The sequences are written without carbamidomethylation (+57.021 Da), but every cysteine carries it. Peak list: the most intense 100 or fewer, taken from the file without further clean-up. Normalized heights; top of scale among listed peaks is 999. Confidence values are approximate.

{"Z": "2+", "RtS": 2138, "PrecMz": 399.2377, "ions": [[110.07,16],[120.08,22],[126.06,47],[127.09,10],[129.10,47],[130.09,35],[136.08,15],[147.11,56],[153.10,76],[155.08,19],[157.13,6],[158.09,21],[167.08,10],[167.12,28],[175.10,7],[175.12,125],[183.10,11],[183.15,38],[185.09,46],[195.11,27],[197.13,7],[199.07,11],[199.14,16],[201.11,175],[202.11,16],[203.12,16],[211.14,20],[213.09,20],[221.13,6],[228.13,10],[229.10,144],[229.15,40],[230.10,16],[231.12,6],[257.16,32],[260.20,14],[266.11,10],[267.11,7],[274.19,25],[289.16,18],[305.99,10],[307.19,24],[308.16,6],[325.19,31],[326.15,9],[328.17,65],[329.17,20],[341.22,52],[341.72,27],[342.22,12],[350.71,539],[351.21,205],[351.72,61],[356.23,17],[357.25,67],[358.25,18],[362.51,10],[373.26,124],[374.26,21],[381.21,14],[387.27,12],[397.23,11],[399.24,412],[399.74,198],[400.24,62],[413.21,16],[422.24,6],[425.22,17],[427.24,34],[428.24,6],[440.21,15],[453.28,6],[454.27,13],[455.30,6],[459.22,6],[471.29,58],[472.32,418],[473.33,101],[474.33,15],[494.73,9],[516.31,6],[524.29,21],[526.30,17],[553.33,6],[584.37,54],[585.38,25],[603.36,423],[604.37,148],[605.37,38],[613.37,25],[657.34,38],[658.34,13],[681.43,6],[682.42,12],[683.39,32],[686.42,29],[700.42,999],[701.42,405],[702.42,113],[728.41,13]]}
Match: PPMVVVR
How sure: 0.99
Also possible: none in contention
Theoretical neutral mass: 796.4629 Da; Mass error: -2.6 ppm; Share of listed intensity explained: 80%; Cleavages seen: 6 of 6; Protein match: Ras GTPase-activating-like protein IQGAP1 (IQGAP1, P46940); Organism: Homo sapiens
Peak annotations:
y1-NH3 158.09
a2 167.12
y1 175.12
b2 195.11
int. VV 199.14
int. PM-CO 201.11
int. PM-CO isotope 202.11
int. MV-CO 203.12
int. PM 229.10
int. PM isotope 230.10
int. MV 231.12
y2-NH3 257.16
y2 274.19
b3 326.15
int. PMV 328.17
int. PMV isotope 329.17
y6++ 350.71
y6++ isotope 351.21
y6++ 2nd isotope 351.72
y3-NH3 356.23
y3 373.26
y3 isotope 374.26
a4 397.23
p++ 399.24
p++ isotope 399.74
p++ 2nd isotope 400.24
b4 425.22
int. PMVV 427.24
int. PMVV isotope 428.24
y4-NH3 455.30
y4 472.32
y4 isotope 473.33
y4 2nd isotope 474.33
b5 524.29
int. PMVVV 526.30
y5 603.36
y5 isotope 604.37
y5 2nd isotope 605.37
y6-NH3 683.39
y6 700.42
y6 isotope 701.42
y6 2nd isotope 702.42

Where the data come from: In terms of species, the sample is from Homo sapiens. Spectra were acquired by HCD fragmentation.